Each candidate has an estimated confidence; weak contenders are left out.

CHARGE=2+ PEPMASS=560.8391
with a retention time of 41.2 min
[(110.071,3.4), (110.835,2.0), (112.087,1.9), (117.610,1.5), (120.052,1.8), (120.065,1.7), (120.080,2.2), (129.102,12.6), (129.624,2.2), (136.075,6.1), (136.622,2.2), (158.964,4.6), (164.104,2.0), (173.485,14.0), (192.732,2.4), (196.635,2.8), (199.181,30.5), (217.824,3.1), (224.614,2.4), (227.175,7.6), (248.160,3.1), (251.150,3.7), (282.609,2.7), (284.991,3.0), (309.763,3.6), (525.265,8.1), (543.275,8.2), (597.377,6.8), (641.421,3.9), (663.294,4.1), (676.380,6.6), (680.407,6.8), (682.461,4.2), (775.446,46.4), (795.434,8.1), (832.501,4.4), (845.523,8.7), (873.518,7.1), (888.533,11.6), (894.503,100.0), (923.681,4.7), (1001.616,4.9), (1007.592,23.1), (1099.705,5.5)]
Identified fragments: 112.09 -> imm(R-NH3); 120.07 -> y1; 136.08 -> imm(Y); 199.18 -> a2; 227.18 -> b2; 248.16 -> y2; 597.38 -> b5; 680.41 -> y5; 795.43 -> y6; 845.52 -> a7; 873.52 -> b7; 894.50 -> y7; 1001.62 -> b8; 1007.59 -> y8
Possible identities:
1. IIVDRIYKT (confidence 99%)
Molecular formula: C52H89N13O14
Share of listed intensity explained: 55%
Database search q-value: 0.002
Species: Homo sapiens
Order not shown by the fragments: I6-Y7

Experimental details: Species of origin: Homo sapiens. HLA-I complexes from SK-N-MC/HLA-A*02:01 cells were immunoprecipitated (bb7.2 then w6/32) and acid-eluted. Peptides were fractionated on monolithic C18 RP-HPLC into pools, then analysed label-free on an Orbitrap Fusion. Protease treatment was omitted before the peptides were measured. Instrument used: Orbitrap Fusion.